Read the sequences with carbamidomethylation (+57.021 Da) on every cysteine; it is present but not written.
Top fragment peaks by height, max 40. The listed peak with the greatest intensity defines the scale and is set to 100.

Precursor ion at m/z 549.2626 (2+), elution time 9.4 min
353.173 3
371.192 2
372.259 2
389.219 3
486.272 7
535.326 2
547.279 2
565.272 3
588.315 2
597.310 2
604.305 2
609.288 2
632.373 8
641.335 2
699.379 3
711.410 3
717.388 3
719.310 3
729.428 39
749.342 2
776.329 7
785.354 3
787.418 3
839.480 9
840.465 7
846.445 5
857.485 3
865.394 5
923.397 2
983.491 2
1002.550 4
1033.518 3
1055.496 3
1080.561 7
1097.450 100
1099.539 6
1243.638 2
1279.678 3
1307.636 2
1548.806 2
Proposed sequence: no reliable match
Precursor neutral mass: 1096.511 Da

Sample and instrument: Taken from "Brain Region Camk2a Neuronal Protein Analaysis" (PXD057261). Species sampled: Mus musculus. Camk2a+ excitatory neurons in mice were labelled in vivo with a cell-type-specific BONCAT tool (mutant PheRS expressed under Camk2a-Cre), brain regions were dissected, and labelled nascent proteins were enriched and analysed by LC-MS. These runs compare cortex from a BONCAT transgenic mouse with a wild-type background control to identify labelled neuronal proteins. Conditions of this sample: extract: BONCAT-labelled protein enrichment (DBCO beads). Digestion enzyme: trypsin. Instrument: timsTOF Pro.